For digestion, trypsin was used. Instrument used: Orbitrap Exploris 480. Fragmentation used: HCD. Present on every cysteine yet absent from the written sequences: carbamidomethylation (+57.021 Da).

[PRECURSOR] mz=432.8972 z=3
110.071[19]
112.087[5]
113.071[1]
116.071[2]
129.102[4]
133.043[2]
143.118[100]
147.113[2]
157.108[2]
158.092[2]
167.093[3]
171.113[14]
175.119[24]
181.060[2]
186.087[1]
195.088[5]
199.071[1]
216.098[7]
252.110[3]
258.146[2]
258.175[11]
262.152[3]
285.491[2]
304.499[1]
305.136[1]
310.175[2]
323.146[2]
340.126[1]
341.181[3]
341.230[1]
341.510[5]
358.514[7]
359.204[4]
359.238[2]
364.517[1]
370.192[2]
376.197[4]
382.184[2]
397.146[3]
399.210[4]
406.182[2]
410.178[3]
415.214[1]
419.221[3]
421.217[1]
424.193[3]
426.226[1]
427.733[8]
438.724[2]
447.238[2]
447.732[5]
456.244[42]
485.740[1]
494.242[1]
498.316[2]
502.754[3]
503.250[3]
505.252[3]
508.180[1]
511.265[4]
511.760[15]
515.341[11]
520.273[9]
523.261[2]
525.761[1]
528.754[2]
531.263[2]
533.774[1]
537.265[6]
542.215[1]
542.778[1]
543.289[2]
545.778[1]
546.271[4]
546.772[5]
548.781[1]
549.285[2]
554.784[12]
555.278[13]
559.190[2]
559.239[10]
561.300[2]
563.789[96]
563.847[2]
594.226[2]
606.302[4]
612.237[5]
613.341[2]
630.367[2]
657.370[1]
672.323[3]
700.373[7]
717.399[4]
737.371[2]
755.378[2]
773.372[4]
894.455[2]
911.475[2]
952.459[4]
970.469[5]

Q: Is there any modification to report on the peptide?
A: No, none to report.

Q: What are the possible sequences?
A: GISQGHSDALRR
Match probability: 99%

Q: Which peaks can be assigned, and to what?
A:
| m/z | ion |
|---|---|
| 110.071 | Imm-H |
| 112.087 | Imm-R-NH3 |
| 143.118 | a2 |
| 157.108 | y1-H2O |
| 158.092 | y1-NH3 |
| 167.093 | internal GH-CO |
| 171.113 | b2 |
| 175.119 | y1 |
| 186.087 | internal QG |
| 195.088 | internal GH |
| 216.098 | internal SQ |
| 258.146 | b3 |
| 258.175 | y4^2+ |
| 340.126 | internal HSD |
| 341.230 | internal ALR |
| 359.204 | y6^2+ |
| 376.197 | y10^3+ |
| 397.146 | internal GHSD |
| 410.178 | internal SQGH |
| 419.221 | y7-NH3^2+ |
| 427.733 | y7^2+ |
| 447.238 | y8-H2O^2+ |
| 447.732 | y8-NH3^2+ |
| 456.244 | y8^2+ |
| 498.316 | y4-NH3 |
| 511.265 | y9-H2O^2+ |
| 511.760 | y9-NH3^2+ |
| 515.341 | y4 |
| 520.273 | y9^2+ |
| 554.784 | y10-H2O^2+ |
| 555.278 | y10-NH3^2+ |
| 563.789 | y10^2+ |
| 613.341 | y5-NH3 |
| 630.367 | y5 |
| 700.373 | y6-NH3 |
| 717.399 | y6 |
| 894.455 | y8-NH3 |
| 911.475 | y8 |
Likely interfering peptide: HNATVTICHSR [z=3] - b2 252.110, y2 262.152, b3 323.146, y3 399.210, b4 424.193, b5 523.261, y4 559.239, y5 672.323, y6 773.372